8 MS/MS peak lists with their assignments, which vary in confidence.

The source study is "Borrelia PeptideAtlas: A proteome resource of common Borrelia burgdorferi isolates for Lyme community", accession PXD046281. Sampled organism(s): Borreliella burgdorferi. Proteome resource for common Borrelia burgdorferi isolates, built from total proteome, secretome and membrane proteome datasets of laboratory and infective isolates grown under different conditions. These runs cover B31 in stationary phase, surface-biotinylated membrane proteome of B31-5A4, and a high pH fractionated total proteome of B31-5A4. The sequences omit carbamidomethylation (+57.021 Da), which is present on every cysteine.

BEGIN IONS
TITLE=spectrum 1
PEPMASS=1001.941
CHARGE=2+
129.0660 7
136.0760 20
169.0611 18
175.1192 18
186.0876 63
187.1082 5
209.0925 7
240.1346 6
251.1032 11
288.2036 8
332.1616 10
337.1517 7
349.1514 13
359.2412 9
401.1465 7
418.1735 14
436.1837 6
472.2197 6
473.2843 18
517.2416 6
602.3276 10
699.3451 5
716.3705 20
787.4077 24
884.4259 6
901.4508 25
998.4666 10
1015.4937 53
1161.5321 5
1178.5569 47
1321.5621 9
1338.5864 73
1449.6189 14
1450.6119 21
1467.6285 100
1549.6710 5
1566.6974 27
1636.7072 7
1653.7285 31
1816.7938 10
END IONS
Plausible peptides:
1. GQYSVECYNNANENALR picked at isotope +1 0.99
Elemental formula: C82H124N26O31S
Theoretical neutral mass: 2000.8647 Da
Explained intensity: 94%
Annotation: 175.1192 is y1 +R; 288.2036 is y2 +L; 359.2412 is y3 +A; 473.2843 is y4 +N; 602.3276 is y5 +E; 716.3705 is y6 +N; 787.4077 is y7 +A; 901.4508 is y8 +N; 1015.4937 is y9 +N; 1178.5569 is y10 +Y; 1338.5864 is y11 +C; 1467.6285 is y12 +E; 1566.6974 is y13 +V; 1653.7285 is y14 +S; 1816.7938 is y15 +Y; 186.0876 is b2 +GQ; 349.1514 is b3 +Y; 436.1837 is b4 +S; 699.3451 is y6-NH3; 884.4259 is y8-NH3; 998.4666 is y9-NH3; 1161.5321 is y10-NH3; 1321.5621 is y11-NH3; 1449.6189 is y12-H2O; 1450.6119 is y12-NH3; 1549.6710 is y13-NH3; 1636.7072 is y14-NH3; 169.0611 is b2-NH3; 418.1735 is b4-H2O; 517.2416 is b5-H2O; 187.1082 is int SV; 251.1032 is int YS; 136.0760 is imm(Y)

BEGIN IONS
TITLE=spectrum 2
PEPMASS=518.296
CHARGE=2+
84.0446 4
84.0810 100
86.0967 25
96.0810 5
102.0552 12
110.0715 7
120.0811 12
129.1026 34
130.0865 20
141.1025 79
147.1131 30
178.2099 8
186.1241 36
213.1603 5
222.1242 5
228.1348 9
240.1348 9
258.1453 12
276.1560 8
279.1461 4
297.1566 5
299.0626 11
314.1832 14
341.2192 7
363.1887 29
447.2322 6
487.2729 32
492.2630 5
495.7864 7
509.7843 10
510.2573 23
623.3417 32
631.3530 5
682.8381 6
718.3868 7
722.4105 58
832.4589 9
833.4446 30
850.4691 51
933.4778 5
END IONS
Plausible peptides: unassigned

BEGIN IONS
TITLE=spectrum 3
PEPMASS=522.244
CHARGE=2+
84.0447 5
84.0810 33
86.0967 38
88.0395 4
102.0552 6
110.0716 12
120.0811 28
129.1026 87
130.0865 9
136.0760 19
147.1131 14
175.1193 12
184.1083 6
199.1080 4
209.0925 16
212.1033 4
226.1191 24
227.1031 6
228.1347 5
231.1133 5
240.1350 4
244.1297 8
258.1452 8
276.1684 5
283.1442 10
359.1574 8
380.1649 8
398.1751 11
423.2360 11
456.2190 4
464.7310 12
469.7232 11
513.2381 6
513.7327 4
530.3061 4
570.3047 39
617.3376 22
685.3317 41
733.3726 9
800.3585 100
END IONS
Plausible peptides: no peptide assigned

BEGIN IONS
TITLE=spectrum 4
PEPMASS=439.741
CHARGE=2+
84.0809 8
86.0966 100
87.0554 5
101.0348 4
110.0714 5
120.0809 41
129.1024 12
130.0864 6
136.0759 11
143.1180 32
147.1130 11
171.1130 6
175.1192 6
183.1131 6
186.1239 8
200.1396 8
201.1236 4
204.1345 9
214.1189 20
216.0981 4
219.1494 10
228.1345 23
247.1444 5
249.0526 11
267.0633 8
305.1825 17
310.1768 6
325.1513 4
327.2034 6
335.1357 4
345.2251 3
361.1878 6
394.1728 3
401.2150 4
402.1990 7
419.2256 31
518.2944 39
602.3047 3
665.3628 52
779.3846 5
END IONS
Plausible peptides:
1. [Acetyl]-GLFVNTGK picked at isotope +1 0.90
Elemental formula: C40H64N10O12
Theoretical neutral mass: 876.4705 Da
Explained intensity: 72%
Annotation: 147.1130 is y1 +K; 204.1345 is y2 +G; 305.1825 is y3 +T; 419.2256 is y4 +N; 518.2944 is y5 +V; 665.3628 is y6 +F; 129.1024 is y1-H2O; 130.0864 is y1-NH3; 186.1239 is y2-H2O; 401.2150 is y4-H2O; 402.1990 is y4-NH3; 214.1189 is int VN; 216.0981 is int NT; 219.1494 is int FV-CO; 247.1444 is int FV; 361.1878 is int FVN; 84.0809 is imm(K-NH3); 86.0966 is imm(L/I); 87.0554 is imm(N); 120.0809 is imm(F)

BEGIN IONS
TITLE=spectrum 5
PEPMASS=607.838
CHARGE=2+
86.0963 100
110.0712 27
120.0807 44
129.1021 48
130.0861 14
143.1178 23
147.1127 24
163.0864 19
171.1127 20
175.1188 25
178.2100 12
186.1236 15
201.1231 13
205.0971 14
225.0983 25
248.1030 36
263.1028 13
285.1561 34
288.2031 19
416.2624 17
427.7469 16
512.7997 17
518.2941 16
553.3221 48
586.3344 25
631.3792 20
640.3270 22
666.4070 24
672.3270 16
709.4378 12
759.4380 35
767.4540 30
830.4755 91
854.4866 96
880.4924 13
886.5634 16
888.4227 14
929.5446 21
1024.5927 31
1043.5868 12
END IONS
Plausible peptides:
1. [Acetyl]-FGLSTLHQIR picked at isotope +1 0.99
Elemental formula: C55H88N16O15
Theoretical neutral mass: 1212.6615 Da
Explained intensity: 49%
Annotation: 175.1188 is y1 +R; 288.2031 is y2 +I; 416.2624 is y3 +Q; 553.3221 is y4 +H; 666.4070 is y5 +L; 767.4540 is y6 +T; 854.4866 is y7 +S; 427.7469 is y7++; 1024.5927 is y9 +GL; 512.7997 is y9++; 143.1178 is int GL-CO; 171.1127 is int GL; 201.1231 is int LS; 86.0963 is imm(L/I); 110.0712 is imm(H); 120.0807 is imm(F)

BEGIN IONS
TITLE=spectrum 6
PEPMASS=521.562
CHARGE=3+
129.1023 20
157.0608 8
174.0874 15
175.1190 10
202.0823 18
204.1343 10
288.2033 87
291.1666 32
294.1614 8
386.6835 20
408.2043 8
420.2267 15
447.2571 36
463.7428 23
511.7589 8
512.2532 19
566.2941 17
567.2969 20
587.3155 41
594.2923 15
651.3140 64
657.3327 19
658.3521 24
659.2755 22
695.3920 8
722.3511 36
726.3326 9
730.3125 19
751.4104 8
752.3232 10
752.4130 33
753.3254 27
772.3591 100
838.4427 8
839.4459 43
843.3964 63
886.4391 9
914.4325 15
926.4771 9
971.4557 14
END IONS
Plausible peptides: none found

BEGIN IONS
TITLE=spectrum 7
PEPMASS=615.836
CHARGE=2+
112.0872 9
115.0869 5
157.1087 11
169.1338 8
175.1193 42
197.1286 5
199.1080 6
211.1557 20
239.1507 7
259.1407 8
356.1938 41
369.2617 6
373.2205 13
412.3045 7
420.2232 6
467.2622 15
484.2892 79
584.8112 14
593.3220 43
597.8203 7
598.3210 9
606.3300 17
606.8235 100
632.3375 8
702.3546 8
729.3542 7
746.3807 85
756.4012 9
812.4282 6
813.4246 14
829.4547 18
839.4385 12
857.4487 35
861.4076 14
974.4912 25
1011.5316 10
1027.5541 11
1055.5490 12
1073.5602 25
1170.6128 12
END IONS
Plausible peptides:
1. VRIN[Deamidated]DRGPFR 0.80
2. VRINDRGPFR picked at isotope +1 0.10
Deamidation and a 13C precursor both add about 1 Da.
Annotation, assuming the first: 175.1193 is y1 +R; 369.2617 is b3 +VRI; 484.2892 is b4 +N[Deamidated]; 157.1087 is y1-H2O; 239.1507 is b2-NH3; 467.2622 is b4-NH3; 112.0872 is imm(R-NH3)

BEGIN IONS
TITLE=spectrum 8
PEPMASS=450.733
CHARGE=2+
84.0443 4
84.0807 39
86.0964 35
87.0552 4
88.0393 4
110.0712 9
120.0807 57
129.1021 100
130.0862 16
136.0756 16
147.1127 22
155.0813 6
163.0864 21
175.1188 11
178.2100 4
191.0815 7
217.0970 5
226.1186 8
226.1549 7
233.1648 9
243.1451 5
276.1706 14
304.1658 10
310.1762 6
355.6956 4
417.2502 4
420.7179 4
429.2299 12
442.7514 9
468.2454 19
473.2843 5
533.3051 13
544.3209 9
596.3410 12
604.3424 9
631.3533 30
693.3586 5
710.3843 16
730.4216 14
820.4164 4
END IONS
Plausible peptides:
1. [Acetyl]-FNKGTYK picked at isotope +1 0.90
Elemental formula: C42H62N10O12
Theoretical neutral mass: 898.4549 Da
Explained intensity: 54%
Annotation: 147.1127 is y1 +K; 310.1762 is y2 +Y; 468.2454 is y4 +GT; 596.3410 is y5 +K; 710.3843 is y6 +N; 355.6956 is y6++; 129.1021 is y1-H2O; 130.0862 is y1-NH3; 693.3586 is y6-NH3; 84.0807 is imm(K-NH3); 87.0552 is imm(N); 120.0807 is imm(F); 136.0756 is imm(Y)